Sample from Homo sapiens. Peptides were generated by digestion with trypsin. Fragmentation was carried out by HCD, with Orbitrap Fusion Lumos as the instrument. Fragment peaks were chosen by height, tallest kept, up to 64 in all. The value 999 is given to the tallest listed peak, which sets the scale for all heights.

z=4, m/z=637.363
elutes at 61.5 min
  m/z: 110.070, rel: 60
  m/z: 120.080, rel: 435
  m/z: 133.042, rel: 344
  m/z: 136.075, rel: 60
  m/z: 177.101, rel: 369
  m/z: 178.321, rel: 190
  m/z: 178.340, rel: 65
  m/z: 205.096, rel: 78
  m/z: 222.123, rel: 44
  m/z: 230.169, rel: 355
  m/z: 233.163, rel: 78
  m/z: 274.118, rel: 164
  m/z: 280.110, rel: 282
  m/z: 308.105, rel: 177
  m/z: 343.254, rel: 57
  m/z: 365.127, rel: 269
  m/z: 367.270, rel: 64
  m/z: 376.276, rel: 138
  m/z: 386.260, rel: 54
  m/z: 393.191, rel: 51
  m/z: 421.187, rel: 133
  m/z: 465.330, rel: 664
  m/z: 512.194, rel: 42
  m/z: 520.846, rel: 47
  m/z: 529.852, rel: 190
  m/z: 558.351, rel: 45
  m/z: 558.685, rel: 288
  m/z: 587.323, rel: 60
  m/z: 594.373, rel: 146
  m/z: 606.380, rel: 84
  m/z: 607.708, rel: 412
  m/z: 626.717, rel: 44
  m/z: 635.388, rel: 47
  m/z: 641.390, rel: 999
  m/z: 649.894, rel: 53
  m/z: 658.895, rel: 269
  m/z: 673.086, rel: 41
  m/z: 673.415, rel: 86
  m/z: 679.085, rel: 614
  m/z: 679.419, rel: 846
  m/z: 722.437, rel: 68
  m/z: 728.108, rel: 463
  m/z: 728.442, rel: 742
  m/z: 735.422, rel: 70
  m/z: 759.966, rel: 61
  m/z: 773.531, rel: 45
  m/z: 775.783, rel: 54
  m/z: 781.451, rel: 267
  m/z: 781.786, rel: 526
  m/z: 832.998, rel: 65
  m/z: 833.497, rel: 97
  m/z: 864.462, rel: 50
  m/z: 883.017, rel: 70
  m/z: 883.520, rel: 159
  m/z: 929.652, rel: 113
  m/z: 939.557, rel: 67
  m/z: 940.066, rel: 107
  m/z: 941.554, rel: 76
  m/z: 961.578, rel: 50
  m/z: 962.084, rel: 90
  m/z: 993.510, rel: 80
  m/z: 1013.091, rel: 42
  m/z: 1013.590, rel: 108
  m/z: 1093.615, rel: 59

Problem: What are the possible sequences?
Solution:
1. GFC(cam)FITFK(tmt)EEEPVK(tmt)K(tmt) 0.99

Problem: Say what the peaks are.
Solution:
imm F	120.08
imm C(cam)	133.04
a2	177.10
b2	205.10
intact tag	230.17
int(FC(cam)-CO)	280.11
int(FC(cam))	308.11
b3	365.13
y2++	367.27
y1	376.28
int(C(cam)FI)	421.19
y4++	465.33
b4	512.19
y5-H2O++	520.85
y5++	529.85
y8+++	558.69
y6++	594.37
int(TFK(tmt))	606.38
y9+++	607.71
y10+++	641.39
y7-H2O++	649.89
y7++	658.90
y11+++	679.09
y11+++ 13C	679.42
y12+++	728.11
y12+++ 13C	728.44
int(TFK(tmt)E)	735.42
y13+++	781.45
y13+++ 13C	781.79
y4	929.65
y10++	961.58
y10++ 13C	962.08

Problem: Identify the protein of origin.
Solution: Heterogeneous nuclear ribonucleoprotein D0 (HNRNPD, Q14103), residues 224 to 238.